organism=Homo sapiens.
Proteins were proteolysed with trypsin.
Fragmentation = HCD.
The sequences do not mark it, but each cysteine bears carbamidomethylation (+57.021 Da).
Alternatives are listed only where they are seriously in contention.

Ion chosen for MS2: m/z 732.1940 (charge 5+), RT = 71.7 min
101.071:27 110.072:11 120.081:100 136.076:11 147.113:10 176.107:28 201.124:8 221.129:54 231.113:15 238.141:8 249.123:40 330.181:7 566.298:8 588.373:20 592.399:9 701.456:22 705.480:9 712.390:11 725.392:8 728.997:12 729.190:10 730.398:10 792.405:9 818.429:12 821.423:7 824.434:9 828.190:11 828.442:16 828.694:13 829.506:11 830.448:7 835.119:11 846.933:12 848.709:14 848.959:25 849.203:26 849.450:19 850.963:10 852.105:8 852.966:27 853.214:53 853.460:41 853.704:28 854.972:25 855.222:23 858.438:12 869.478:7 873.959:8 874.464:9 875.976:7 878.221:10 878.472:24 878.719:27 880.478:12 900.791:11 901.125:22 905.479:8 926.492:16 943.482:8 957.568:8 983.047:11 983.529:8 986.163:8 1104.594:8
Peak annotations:
147.11 → y1
588.37 → y5
701.46 → y6
829.51 → y7
957.57 → y8
926.49 → y16^2
983.05 → y17^2
249.12 → b2
846.93 → b15^2
900.79 → b24^3
943.48 → b25^3
986.16 → b26^3
231.11 → b2-18
330.18 → b3-18
221.13 → a2
101.07 → immonium Q
110.07 → immonium H
120.08 → immonium F
901.13 → b24^3+i
Shortlist:
1. FTVSLNHKLDSHAELLDATQHTLQQQIQTLVK - strong, 90%
Elemental formula: C161H262N46O51
Calculated mass: 3655.9322 Da
Backbone bonds with an ion: 8 of 31
Protein match: Arf-GAP with coiled-coil, ANK repeat and PH domain-containing protein 1 (ACAP1, Q15027)
Protein positions: 83-114
Taxon: Homo sapiens
Neutral mass: 3655.934 Da
Order not shown by the fragments: F1-T2, V3-L15, D17-Q24, Q28-V31